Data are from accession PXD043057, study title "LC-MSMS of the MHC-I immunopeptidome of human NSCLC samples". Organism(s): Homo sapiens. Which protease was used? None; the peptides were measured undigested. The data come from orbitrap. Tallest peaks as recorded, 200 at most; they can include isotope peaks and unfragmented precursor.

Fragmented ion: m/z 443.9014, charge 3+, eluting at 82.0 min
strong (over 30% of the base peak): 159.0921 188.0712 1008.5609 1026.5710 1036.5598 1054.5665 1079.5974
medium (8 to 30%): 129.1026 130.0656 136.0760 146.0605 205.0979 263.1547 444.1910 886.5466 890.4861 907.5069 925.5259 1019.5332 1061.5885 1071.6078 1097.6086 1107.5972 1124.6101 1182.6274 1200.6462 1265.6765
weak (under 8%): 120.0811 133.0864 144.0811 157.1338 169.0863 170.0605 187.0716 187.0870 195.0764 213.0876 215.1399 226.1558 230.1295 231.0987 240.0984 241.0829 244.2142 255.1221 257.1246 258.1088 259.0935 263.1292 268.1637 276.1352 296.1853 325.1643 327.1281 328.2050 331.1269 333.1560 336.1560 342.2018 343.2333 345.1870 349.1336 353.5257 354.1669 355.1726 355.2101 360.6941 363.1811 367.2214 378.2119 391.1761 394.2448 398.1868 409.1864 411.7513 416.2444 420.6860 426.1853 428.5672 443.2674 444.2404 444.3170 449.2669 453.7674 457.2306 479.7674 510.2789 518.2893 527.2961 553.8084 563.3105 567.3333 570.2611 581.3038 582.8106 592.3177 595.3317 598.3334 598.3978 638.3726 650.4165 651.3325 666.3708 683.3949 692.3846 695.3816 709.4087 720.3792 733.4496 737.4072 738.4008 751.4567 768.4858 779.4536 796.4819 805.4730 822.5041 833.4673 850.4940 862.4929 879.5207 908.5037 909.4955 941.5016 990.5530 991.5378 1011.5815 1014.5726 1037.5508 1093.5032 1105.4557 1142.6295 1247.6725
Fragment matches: y1+ = 205.0979 | y2+ = 276.1352 | y8++ = 479.7674 | y9+ = 1071.6078 | y10+ = 1200.6462 | b2+ = 259.0935 | b6++ = 378.2119 | b8+ = 925.5259 | b9+ = 1054.5665 | b10++ = 563.3105 | y1-H2O+ = 187.0870 | y4-H2O+ = 444.1910 | y8-NH3+ = 941.5016 | y10-NH3++ = 592.3177 | b2-H2O+ = 241.0829 | b3-H2O+ = 354.1669 | b5-H2O+ = 581.3038 | b6-H2O+ = 737.4072 | b7-H2O+ = 850.4940 | b8-H2O+ = 907.5069 | b9-H2O+ = 1036.5598 | b10-H2O+ = 1107.5972 | a2+ = 231.0987 | a9+ = 1026.5710 | int GEA-H2O = 240.0984 | int GEA = 258.1088 | W immonium = 159.0921 | b3-H2O+ isotope = 355.1726 | b8-H2O+ isotope = 908.5037
Sequence: EELARRLGEAW (0.99)
Modifications: none
Formula: C58H92N18O18
Precursor error: -1.0 ppm
Explained intensity: 38%
Backbone bonds with an ion: 7 of 10
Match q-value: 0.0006
Organism: Homo sapiens